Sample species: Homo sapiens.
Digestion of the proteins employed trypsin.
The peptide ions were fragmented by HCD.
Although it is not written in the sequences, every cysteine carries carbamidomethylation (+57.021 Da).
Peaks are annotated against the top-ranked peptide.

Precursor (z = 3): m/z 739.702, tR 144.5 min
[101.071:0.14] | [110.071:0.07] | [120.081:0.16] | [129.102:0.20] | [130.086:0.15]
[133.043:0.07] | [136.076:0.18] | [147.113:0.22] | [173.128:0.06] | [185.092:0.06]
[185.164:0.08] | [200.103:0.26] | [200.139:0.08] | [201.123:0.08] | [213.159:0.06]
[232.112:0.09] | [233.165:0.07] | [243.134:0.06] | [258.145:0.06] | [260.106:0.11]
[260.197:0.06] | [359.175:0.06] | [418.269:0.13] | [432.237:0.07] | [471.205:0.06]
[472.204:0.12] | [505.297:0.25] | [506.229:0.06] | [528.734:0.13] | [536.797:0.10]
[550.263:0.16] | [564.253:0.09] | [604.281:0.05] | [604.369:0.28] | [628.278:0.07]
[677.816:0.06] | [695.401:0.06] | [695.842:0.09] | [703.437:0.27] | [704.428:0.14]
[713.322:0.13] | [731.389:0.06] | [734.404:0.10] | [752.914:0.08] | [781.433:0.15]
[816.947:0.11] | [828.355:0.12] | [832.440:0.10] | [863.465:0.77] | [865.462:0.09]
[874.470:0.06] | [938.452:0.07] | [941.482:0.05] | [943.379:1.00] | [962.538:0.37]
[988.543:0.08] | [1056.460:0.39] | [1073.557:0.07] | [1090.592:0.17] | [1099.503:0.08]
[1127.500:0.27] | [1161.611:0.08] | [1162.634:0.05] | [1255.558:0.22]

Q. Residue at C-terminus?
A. K, lysine.

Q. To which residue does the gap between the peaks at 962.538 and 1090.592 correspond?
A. The gap equals 128.054 and corresponds to glutamine (Q), which has a residue mass of 128.059.

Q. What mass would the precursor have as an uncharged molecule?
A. It comes to 2216.084 Da, via (m/z − 1.00728) × 3.

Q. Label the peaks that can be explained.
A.
147.113	y(1) +K
260.197	y(2) +I
418.269	y(4) +SA
505.297	y(5) +S
604.369	y(6) +V
703.437	y(7) +V
863.465	y(8) +C
432.237	y(8) 2+
962.538	y(9) +V
1090.592	y(10) +Q
550.263	b(4)
713.322	b(5) +Y
828.355	b(6) +D
943.379	b(7) +D
1056.460	b(8) +I
528.734	b(8) 2+
1127.500	b(9) +A
564.253	b(9) 2+
1255.558	b(10) +Q
628.278	b(10) 2+
677.816	b(11) 2+ +V
129.102	y(1)-H2O
130.086	y(1)-NH3
201.123	y(4)-NH3 2+
1073.557	y(10)-NH3
536.797	y(10)-H2O 2+
1099.503	a(9)
200.103	internal-AQ
232.112	internal-VC-CO
260.106	internal-VC
359.175	internal-VCV
101.071	Q immonium
133.043	C(cam) immonium
136.076	Y immonium

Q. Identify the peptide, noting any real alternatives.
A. RTYEYDDIAQVCVVSSAIK
Reliability: secure, 99%

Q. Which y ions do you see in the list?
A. y1, y2, y4, y5, y6, y7, y8, y9 and y10.

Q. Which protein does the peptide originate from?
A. Trafficking protein particle complex subunit 13 (TRAPPC13, A5PLN9), residues 396 to 414.